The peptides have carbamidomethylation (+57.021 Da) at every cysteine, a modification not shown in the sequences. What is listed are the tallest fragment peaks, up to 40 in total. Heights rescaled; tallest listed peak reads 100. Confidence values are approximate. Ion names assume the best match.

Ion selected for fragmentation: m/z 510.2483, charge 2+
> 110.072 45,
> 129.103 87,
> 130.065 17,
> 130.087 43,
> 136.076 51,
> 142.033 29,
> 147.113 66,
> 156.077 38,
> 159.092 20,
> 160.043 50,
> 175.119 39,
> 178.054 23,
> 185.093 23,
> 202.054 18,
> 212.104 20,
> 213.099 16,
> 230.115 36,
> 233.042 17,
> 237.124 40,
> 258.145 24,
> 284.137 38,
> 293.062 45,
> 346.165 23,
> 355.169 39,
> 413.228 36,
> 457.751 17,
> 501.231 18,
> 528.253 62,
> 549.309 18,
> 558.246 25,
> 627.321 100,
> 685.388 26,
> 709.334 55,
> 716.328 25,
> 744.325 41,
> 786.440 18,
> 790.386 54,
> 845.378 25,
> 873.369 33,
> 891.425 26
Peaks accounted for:
y1+ +R	175.119
y3+ +TH	413.228
y4+ +D	528.253
y5+ +V	627.321
y6+ +Y	790.386
y7+ +T	891.425
b3+ +GAT	230.115
b8+	845.378
b3-H2O+	212.104
Imm-H	110.072
Imm-Y	136.076
Suggested sequence: GATYVDTHR
Reliability: 99%
Modified residues: none
Elemental formula: C43H66N14O15
Theoretical neutral mass: 1018.4832 Da
Bond coverage: 6 of 8
Measured neutral mass: 1018.482 Da
Termini: one end was not made by the enzyme
Residues whose order the peaks leave open: G1-A2, T7-H8

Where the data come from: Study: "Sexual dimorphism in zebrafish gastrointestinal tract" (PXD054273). The biological source of the sample is Danio rerio. Peptides were generated by digestion with trypsin. Precursors were fragmented using HCD; instrument: Q Exactive HF.